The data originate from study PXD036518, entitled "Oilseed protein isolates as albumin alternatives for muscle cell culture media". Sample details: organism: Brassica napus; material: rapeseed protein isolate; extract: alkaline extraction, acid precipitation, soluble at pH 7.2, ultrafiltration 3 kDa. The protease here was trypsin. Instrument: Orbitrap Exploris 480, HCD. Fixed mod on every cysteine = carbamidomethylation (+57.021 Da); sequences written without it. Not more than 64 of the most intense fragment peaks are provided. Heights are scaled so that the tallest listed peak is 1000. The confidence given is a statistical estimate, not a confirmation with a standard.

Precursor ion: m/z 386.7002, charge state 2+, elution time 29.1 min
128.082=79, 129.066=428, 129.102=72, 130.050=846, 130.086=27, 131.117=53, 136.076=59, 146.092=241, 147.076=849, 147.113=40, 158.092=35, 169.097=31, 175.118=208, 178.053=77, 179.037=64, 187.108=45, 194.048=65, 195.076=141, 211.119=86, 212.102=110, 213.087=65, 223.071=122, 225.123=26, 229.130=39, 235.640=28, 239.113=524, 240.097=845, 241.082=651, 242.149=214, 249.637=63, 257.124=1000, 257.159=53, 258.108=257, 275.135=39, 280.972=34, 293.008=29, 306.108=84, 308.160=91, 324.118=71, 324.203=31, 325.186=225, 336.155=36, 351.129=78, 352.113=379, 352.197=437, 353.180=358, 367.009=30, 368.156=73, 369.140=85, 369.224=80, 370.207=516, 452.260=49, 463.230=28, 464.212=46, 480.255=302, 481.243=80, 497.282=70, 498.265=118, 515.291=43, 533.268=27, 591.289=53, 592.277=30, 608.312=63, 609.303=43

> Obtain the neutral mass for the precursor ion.
A neutral mass of 771.386 Da follows from (m/z − 1.00728) × 2.

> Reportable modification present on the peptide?
No reportable modification.

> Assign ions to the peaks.
129.07 is y1-H2O | 130.05 is y1-NH3 | 147.08 is y1 | 242.15 is b3 | 257.12 is y2-H2O | 258.11 is y2-NH3 | 275.14 is y2 | 352.20 is b4-H2O | 353.18 is b4-NH3 | 370.21 is b4 | 480.26 is b5-H2O | 481.24 is b5-NH3 | 498.27 is b5 | 608.31 is b6-H2O | 609.30 is b6-NH3

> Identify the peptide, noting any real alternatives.
AAVQQQQ, probability 90%

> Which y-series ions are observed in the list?
y1 and y2.

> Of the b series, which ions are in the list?
b3, b4 and b5.

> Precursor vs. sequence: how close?
By calculation the m/z is 386.7010, which means an error of -2.2 ppm.